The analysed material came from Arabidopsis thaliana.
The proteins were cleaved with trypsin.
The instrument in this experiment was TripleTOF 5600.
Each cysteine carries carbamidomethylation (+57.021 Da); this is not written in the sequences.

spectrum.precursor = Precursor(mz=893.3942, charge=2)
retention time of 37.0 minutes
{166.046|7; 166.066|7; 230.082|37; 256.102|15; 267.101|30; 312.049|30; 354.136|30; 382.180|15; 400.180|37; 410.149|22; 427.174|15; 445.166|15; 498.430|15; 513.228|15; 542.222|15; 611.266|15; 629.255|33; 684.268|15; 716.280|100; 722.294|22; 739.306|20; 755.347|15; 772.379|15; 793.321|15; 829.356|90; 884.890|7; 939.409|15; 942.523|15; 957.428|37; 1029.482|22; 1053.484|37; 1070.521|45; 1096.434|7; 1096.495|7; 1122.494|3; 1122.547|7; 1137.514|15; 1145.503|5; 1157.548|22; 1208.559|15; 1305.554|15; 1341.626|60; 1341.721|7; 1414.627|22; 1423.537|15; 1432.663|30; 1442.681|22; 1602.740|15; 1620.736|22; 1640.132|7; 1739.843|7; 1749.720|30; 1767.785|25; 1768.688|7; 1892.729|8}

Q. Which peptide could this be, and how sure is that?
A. DNNTPSQSIISSSTSTM(+15.99)
Confidence in the match: confident, 99%

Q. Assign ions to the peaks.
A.
y(2): 267.101
y(3): 354.136
b(4): 445.166
b(5): 542.222
b(6): 629.255
y(7): 716.280
b(7)-H2O: 739.306
y(8): 829.356
parent-NH3²⁺: 884.890
b(9)-H2O: 939.409
b(9): 957.428
y(10): 1029.482
b(10)-NH3: 1053.484
b(10): 1070.521
b(11): 1157.548
y(13): 1341.626
b(14)-H2O: 1414.627
b(14): 1432.663
y(14): 1442.681
b(16)-H2O: 1602.740
b(16): 1620.736

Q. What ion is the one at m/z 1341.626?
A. At m/z 1341.626: y(13), corresponding to the last 13 residues (PSQSIISSSTSTM), charge 1+.

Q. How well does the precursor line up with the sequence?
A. Error in ppm: +0.2 (calculated m/z 893.3940).